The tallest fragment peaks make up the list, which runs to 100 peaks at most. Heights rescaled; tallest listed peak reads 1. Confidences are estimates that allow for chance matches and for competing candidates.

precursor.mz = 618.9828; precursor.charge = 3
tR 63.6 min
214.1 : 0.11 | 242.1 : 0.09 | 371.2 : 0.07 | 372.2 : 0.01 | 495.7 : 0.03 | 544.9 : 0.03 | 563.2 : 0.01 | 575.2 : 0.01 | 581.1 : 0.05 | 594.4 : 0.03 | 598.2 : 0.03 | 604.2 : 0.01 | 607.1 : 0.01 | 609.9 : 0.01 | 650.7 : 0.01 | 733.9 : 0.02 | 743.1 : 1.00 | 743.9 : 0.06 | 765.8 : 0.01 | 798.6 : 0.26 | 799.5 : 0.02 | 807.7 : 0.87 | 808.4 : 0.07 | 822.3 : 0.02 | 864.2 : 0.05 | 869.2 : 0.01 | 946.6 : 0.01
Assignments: 544.9 y9++, 594.4 y10++, 743.1 y13++, 495.7 y13+++, 807.7 y14++, 864.2 y15++, 242.1 b2, 371.2 b3, 798.6 y14-H2O++, 214.1 a2, 372.2 b3 iso1
Interpretation: [Carbamidomethyl]-ALEPSIVGQEHYEVAR (35%)
Measured neutral mass: 1853.927 Da

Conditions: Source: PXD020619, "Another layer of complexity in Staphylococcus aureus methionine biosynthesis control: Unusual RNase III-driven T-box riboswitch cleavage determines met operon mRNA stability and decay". The sample material stems from Staphylococcus aureus subsp. aureus str. Newman. Sample conditions: strain: Newman; material: cells; medium: chemically defined medium without methionine; treatment: methionine addition after methionine deprivation; dose: 10 mM methionine; time: 60 min after methionine addition; method: Orbitrap Elite, label-free. Proteolytic enzyme: trypsin. Fragmentation | CID. The fragment scans are low resolution (about ±0.5 m/z).